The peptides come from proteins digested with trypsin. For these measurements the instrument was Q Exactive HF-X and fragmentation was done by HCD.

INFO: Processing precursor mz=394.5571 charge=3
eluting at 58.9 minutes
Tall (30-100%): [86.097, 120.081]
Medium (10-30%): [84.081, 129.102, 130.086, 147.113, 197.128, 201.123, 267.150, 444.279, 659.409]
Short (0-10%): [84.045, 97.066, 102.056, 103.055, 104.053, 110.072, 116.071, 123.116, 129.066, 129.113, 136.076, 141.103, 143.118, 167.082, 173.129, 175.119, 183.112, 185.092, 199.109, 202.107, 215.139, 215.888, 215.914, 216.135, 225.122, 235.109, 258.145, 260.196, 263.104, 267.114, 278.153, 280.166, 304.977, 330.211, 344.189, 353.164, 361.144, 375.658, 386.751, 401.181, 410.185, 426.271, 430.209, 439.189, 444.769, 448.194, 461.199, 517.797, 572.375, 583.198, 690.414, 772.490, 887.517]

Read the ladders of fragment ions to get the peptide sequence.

For precursor m/z 394.5571 and charge 3+: neutral mass 1180.649 Da.

The y ions, taken from the C-terminus, build up from water plus a proton (19.018):
y1 147.113: +128.095 = K
y2 260.196: +113.083 = L/I
y4 444.279: +184.083 = possibly P + S (order not shown)
y5 572.375: +128.096 = K
y6 659.409: +87.034 = S
y7 772.490: +113.081 = L/I
y8 887.517: +115.027 = D
Delta mass, final y ion to intact peptide (MH+): 294.14 = possibly F + F

Together the steps give [294.14 Da]DLSK[184.083 Da]LK, with each open stretch written as its mass. I and L are not distinguished.

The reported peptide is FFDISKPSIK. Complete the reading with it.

294.14 = FF (calculated 294.137)
184.083 = PS (calculated 184.085)
Whole peptide: calculated 1180.649 Da, measured 1180.649.

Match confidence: 0.99
Explained peaks:
y1: 147.113
y2: 260.196
y4: 444.279
y5: 572.375
y6: 659.409
y6++: 330.211
y7: 772.490
y7++: 386.751
y8: 887.517
y9++: 517.797
y1-H2O: 129.102
y1-NH3: 130.086
y4-H2O: 426.271
a2: 267.150
PS-H2O internal: 167.082
IS-CO internal: 173.129
IS-H2O internal: 183.112
PS internal: 185.092
IS internal: 201.123
SK internal: 216.135
FD-CO internal: 235.109
FD internal: 263.104
Imm-K-NH3: 84.081
Imm-L/I: 86.097
Imm-F: 120.081